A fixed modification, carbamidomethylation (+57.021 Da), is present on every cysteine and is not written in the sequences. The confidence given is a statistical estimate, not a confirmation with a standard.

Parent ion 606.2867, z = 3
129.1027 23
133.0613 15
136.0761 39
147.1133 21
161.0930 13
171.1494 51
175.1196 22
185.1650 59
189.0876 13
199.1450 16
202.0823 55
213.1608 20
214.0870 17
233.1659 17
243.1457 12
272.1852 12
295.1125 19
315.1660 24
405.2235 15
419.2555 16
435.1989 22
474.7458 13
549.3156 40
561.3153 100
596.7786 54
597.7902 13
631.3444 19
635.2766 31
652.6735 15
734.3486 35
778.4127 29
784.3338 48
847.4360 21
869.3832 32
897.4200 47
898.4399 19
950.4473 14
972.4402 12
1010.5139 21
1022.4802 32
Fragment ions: 129.1027 (y1-18); 136.0761 (imm. Y); 147.1133 (y1); 435.1989 (y7^2+); 474.7458 (b8^2+); 635.2766 (b5); 734.3486 (b6); 847.4360 (b7); 869.3832 (y7)
Candidates:
- RGYEEVITPNM(ox)YNSK (0.90)
Elemental formula: C78H121N21O27S; Share of listed intensity explained: 22%; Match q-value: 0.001; Protein match: Threonine--tRNA ligase, cytoplasmic (THS1, P04801); Position in protein: 374-388; Organism: Saccharomyces cerevisiae; Neutral mass: 1815.838 Da; Order not shown by the fragments: R1-E5, P9-S14

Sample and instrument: This one is from Saccharomyces cerevisiae. The study asks how nucleocytoplasmic shuttling of the yeast mRNA decay factor Xrn1, imported by the karyopherin Kap120 through two nuclear localization sequences, controls mRNA synthesis and decay. Proteomics runs profile the interactome of FLAG-tagged Xrn1 purified from yeast. The sample: treatment: anti-FLAG pull-down (bait Xrn1-FLAG); extract: SDS-PAGE in-gel tryptic digest. The digest was prepared with trypsin. MS/MS on Q Exactive, fragmentation by HCD.